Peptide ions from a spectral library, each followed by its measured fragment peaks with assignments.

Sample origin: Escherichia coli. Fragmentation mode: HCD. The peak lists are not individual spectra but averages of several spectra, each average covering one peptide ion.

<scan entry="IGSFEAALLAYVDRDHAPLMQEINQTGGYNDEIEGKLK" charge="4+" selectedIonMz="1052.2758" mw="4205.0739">
<mz>359.210 377.221 428.216 445.316 492.212 516.247 563.250 574.361 599.290 605.301 658.323 661.838 676.334 687.445 712.366 771.404 789.419 816.497 833.414 880.451 915.469 928.456 931.513 934.422 947.982 1045.558 1048.530 1086.553 1102.544 1134.567 1139.906 1158.569 1176.583 1177.606 1180.590 1189.101 1195.605 1201.278 1208.620 1209.620 1214.612 1219.615 1224.614 1225.958 1262.635 1265.642 1267.970 1271.153 1296.671 1317.324 1322.666 1328.176 1346.335 1359.675 1365.013 1392.702 1423.713 1534.751 1551.768 1665.816</mz>
<int>18 18 100 33 14 12 16 25 12 15 15 15 25 17 22 13 24 22 18 15 25 14 19 66 14 35 19 20 35 16 26 16 15 29 17 49 15 30 18 23 36 23 16 40 23 29 28 22 15 27 100 20 26 21 26 17 68 17 18 40</int>
<ann>"" "" "" "y4" "" "b5-H2O" "" "y5" "int(PLMQE)" "b6" "b7-H2O" "y12++" "b7" "y6" "y13++" "b8-H2O" "b8" "y7" "y15++" "" "b17++" "" "y8" "" "" "y9" "" "" "" "" "y30+++" "" "" "y31+++" "y21-NH3++" "y21++" "" "y32+++" "y10" "y10 13C" "b22++" "" "y22++" "" "b23-NH3++" "y11" "y34+++" "b23++" "" "" "y12" "b24++" "" "" "y37+++" "" "y13" "y14-NH3" "y14" "y15"</ann>
</scan>
ID confidence: 99%

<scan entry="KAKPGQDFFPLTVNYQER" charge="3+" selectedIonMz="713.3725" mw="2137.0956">
<mz>147.113 173.129 175.119 183.150 200.140 201.124 211.145 225.098 235.108 260.197 263.103 272.171 283.141 294.182 304.160 312.192 328.235 363.201 398.168 414.225 422.738 428.222 432.220 436.736 475.305 485.263 487.760 496.273 501.760 510.270 544.800 545.233 551.289 558.797 560.295 595.284 601.341 615.337 633.828 656.855 673.331 693.298 709.327 720.292 725.395 808.396 821.401 872.464 891.438 892.429 909.444 969.518 970.515 991.537 1001.523 1002.515 1019.533 1022.528 1069.580 1070.583 1101.571 1102.563 1119.582 1266.652</mz>
<int>4 7 12 25 8 6 14 13 6 5 4 10 9 7 4 8 8 4 14 6 6 4 7 9 5 4 7 17 4 9 5 7 12 6 23 15 4 4 4 4 4 4 49 4 6 38 4 19 8 6 87 4 4 4 4 5 43 31 9 12 7 9 100 6</int>
<ann>"" "int(TV-CO)" "y1" "int(PL-CO)" "b2" "int(TV)" "int(PL)" "" "int(DF-CO)" "" "int(DF)" "" "int(PGQ)" "int(PLT-H2O)" "y2" "int(PLT)" "b3" "b7++" "int(PGQD)" "" "" "b8-NH3++" "y3" "b8++" "" "" "" "" "b9-NH3++" "b9++" "" "int(PGQDF)" "y9-H2O++" "b10++" "y9++" "y4" "" "b11++" "y10++" "b12-H2O++" "" "" "y5" "" "b7" "y6" "" "b8" "y7-H2O" "y7-H2O 13C" "y7" "" "" "a9" "b9-H2O" "b9-NH3" "b9" "y8" "" "" "y9-H2O" "y9-NH3" "y9" "y10"</ann>
</scan>
ID confidence: 99%

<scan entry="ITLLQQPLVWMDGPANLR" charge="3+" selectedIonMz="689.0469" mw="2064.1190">
<mz>147.077 147.113 155.082 159.092 169.134 170.092 175.119 183.150 187.108 187.144 191.118 197.129 201.124 204.135 211.144 212.104 213.087 215.139 217.135 218.097 219.113 227.103 229.155 230.114 242.150 244.130 251.150 284.125 286.176 310.212 317.219 326.208 334.140 337.224 339.203 344.182 357.216 365.220 383.232 388.256 394.161 439.293 461.286 503.284 570.339 581.343 583.325 609.340 616.366 627.359 697.427 742.385 745.419 769.409 786.395 809.430 816.451 873.424 887.484 985.530 1000.570 1059.505 1134.620 1158.568</mz>
<int>17 8 15 47 9 8 19 30 13 9 27 16 9 13 23 13 10 39 13 8 18 20 100 12 9 79 16 8 9 17 10 13 19 27 8 9 9 29 23 12 16 14 9 10 15 10 13 19 15 65 16 48 17 19 10 12 29 24 35 16 10 25 8 8</int>
<ann>"" "" "" "immonium W" "" "" "y1" "" "" "a2" "" "b2-H2O" "" "" "" "" "" "b2" "" "" "" "" "" "" "" "" "" "" "" "b3-H2O" "" "" "" "" "int(QPL)" "" "" "" "" "" "" "" "" "" "y5" "" "" "" "" "y6" "b6" "y7" "" "" "" "" "" "y8" "" "" "" "y9" "" "y10"</ann>
</scan>
ID confidence: 99%